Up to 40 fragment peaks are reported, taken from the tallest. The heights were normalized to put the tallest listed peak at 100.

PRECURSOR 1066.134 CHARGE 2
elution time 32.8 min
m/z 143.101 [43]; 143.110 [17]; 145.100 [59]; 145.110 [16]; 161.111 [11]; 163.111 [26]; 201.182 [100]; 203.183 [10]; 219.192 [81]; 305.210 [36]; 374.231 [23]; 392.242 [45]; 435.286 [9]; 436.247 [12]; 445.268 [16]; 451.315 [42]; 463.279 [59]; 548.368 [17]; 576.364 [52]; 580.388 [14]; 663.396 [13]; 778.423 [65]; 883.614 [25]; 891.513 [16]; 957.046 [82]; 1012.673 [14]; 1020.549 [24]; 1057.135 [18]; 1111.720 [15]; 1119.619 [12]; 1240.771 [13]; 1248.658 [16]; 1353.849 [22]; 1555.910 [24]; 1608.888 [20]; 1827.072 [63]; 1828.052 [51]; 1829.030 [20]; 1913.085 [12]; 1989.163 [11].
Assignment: [+304.2054]-SAISDIEVEK[+304.2054]K[+304.2054] [99%]
PTMs: an iTRAQ 8-plex tag on the N-terminus, an iTRAQ 8-plex tag on K10 and an iTRAQ 8-plex tag on K11
Elemental formula: C73[13C]21H163N22[15N]3O29
Backbone bonds with an ion: 10 of 10
Observed mass: 2130.253 Da
Ion assignments: 305.210 [tag ion] | 392.242 [b1+] | 435.286 [a2+] | 445.268 [b2-H2O+] | 451.315 [y1+] | 463.279 [b2+] | 548.368 [a3+] | 576.364 [b3+] | 663.396 [b4+] | 778.423 [b5+] | 883.614 [y2+] | 891.513 [b6+] | 1020.549 [b7+] | 1057.135 [parent-H2O++] | 1111.720 [y4+] | 1119.619 [b8+] | 1240.771 [y5+] | 1248.658 [b9+] | 1353.849 [y6+] | 1555.910 [y8+]

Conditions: The sample comes from Penaeus vannamei. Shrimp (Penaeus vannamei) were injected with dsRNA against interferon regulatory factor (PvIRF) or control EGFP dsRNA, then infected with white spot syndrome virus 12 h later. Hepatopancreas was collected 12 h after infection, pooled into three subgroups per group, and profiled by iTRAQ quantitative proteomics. The sample: material: hepatopancreas; treatment: white spot syndrome virus infection; time: 12 h post infection. The protease here was trypsin. What were the spectra measured on? Q Exactive HF.